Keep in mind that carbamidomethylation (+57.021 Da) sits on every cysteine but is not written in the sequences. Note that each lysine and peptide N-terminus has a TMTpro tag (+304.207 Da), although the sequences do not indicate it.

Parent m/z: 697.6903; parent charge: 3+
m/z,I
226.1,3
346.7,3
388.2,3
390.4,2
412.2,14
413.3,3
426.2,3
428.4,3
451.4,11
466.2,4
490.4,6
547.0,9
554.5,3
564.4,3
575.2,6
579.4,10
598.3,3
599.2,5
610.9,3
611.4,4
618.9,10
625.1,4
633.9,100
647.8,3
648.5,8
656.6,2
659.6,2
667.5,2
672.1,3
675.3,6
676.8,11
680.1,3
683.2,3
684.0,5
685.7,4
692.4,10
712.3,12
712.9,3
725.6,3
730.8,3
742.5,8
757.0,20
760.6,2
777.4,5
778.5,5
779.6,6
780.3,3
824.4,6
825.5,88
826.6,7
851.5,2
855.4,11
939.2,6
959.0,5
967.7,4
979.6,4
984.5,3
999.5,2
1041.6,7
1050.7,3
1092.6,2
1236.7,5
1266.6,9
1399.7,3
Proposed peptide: MYILPQGEYPEYQR
Probability correct: 0.99
Close rivals: none
Mass error: +1.1 ppm; Explained intensity: 54%; Backbone bonds with an ion: 8 of 13; From protein: Gamma-crystallin S (Crygs, O35486); Protein positions: 59-72; Protein's organism: Mus musculus; Precursor neutral mass: 2090.049 Da; Order not fixed by the main ion series: M1-I3, P5-Q6, P10-E11, Y12-Q13
Fragment matches: 466.2 is y3, 554.5 is b7^2+, 618.9 is b8^2+, 633.9 is y10^2+, 692.4 is y5, 712.3 is b3, 825.5 is b4, 826.6 is b4 iso1, 855.4 is y6, 959.0 is b13^2+, 984.5 is y7, 1041.6 is y8, 1050.7 is b6, 1236.7 is b8, 1266.6 is y10, 1399.7 is b9

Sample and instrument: Material from Mus musculus was analysed. Proteomics part of a multi-omics study of retinal aging across nine genetically diverse mouse strains (C57BL/6J, 129S1/SvImJ, NZO/HlLtJ, WSB/EiJ, CAST/EiJ, PWK/PhJ, NOD/ShiLtJ, A/J, BALB/cJ) at 4, 12 and 18+ months in both sexes. Retinal samples were randomized into TMTpro 16-plex multiplexes with a pooled carrier channel, so each run mixes strains and ages. Experimental condition: material: retina; mixed conditions: nine mouse strains at 4, 12 and 18 months, both sexes, plus pooled carrier channel. Digestion was done with trypsin. The peptide ions were fragmented by CID; the mass spectrometer was Orbitrap Eclipse. Fragment masses are of low resolution, good to about 0.5 m/z.